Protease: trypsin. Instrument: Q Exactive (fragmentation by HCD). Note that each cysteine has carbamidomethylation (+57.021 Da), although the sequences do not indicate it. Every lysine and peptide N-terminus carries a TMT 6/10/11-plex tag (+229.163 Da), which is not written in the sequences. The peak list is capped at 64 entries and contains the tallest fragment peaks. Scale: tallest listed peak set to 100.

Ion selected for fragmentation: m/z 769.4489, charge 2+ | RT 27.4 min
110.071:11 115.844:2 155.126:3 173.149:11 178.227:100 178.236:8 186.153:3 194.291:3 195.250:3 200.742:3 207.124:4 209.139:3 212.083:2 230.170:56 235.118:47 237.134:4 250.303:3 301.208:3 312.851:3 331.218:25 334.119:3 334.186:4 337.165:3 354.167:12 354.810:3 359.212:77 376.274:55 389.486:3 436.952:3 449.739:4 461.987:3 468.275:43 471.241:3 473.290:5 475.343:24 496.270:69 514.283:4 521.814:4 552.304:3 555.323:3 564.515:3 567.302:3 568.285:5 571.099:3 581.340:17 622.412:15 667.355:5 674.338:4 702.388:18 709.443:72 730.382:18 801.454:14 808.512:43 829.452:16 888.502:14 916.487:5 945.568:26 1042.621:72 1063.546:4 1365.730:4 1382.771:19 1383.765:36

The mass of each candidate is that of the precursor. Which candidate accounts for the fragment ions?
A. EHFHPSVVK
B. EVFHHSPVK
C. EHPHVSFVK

Final answer: C, EHPHVSFVK.

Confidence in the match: very strong, 99%
Annotation:
- Imm-H, 110.07
- int HP-28, 207.12
- int HV-28, 209.14
- whole tag, 230.17
- int HP, 235.12
- int HV, 237.13
- a1, 331.22
- int PHV, 334.19
- b1, 359.21
- y1, 376.27
- b6-18^2, 449.74
- a2, 468.28
- y6^2, 473.29
- y2, 475.34
- b2, 496.27
- y7^2, 521.81
- int PHVSF, 568.29
- y8-18^2, 581.34
- y3, 622.41
- int PHVSFV, 667.36
- a4, 702.39
- y4, 709.44
- b4, 730.38
- a5, 801.45
- y5, 808.51
- b5, 829.45
- b6, 916.49
- y6, 945.57
- y7, 1042.62
- b7, 1063.55